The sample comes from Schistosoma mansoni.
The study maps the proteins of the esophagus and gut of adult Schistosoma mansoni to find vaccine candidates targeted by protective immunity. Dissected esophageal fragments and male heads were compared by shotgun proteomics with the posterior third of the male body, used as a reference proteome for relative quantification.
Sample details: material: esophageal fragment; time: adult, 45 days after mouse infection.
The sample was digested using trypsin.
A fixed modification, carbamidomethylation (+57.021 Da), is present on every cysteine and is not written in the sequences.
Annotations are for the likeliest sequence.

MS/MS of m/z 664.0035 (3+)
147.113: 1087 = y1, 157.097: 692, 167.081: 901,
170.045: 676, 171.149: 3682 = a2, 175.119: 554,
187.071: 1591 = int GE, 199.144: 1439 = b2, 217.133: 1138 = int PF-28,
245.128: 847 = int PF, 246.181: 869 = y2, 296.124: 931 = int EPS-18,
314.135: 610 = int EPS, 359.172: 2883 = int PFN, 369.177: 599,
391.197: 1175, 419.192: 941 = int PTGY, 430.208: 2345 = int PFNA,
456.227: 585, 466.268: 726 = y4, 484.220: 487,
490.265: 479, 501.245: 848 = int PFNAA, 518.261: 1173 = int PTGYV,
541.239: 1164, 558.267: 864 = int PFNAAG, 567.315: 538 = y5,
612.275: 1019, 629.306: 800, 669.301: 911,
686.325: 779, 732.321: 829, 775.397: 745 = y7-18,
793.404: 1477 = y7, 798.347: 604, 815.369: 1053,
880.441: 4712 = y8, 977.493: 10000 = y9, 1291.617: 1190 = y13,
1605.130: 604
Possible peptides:
#1 VVPFNAAGAGEPSEPTGYVK (prob. 90%)
Modifications: none | Elemental formula: C90H136N22O29 | Monoisotopic mass: 1988.9844 Da | Explained intensity: 74% | Bonds covered: 9 of 19 | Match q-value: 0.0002 | Neutral mass: 1988.989 Da | Stretches of unproven order: P3-A7, G8-E11, E14-P15, G17-Y18